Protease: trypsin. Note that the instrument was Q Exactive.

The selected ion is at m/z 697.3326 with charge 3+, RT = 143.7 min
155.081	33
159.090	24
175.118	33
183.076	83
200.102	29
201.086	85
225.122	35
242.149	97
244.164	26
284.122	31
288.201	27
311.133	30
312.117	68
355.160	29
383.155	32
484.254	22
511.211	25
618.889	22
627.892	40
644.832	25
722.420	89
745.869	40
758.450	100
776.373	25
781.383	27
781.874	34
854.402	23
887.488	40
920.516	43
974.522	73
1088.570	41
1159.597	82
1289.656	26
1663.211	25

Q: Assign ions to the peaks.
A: 183.076 b2-H2O, 200.102 int AQ, 201.086 b2, 244.164 y2, 312.117 b3-H2O, 383.155 b4-H2O, 511.211 b5-H2O, 644.832 y12++, 745.869 y14++, 758.450 y7, 781.383 y15++, 887.488 y8, 974.522 y9, 1088.570 y10, 1159.597 y11

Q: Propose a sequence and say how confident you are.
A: EAEAQAAMEANSEGSLTRPK
Confidence: very strong

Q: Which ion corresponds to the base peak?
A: m/z 758.450 = y7; the last 7 residues (GSLTRPK), charge 1+.

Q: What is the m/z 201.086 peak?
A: The annotation at m/z 201.086 is b2, which stands for the first 2 residues (EA), charge 1+.

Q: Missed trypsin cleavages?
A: No missed sites.

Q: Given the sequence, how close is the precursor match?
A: The calculated m/z comes out at 697.3321, for an error of +0.7 ppm.